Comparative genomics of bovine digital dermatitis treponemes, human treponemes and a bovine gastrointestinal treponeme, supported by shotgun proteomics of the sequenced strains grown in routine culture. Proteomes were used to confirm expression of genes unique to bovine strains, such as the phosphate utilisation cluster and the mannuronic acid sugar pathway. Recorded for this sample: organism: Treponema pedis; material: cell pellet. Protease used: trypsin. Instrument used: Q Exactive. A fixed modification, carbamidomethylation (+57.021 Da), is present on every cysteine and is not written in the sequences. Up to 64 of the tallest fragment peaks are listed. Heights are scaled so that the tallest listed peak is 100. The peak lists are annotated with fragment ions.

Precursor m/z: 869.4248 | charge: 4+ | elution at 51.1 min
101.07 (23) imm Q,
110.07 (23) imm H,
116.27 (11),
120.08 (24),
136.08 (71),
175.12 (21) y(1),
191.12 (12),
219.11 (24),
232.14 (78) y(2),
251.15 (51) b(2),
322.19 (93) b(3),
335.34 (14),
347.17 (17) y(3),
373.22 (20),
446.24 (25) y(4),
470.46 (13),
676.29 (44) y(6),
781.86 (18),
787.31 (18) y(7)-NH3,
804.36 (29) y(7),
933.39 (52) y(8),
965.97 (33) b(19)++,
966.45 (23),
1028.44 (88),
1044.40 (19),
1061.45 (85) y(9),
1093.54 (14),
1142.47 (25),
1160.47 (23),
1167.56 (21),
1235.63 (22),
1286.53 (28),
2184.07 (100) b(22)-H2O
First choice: LHAETDKGGVSEAQHGIAELGTIVQEQDDVDGR
Probability: 0.90
Mods: none
Monoisotopic mass: 3473.6659 Da
Mass error: +1.2 ppm
Protein: (Fe-S)-binding protein (TPE_1246, S6A3P0)
Order not fixed by the main ion series: L1-H2, E4-E19, L20-V24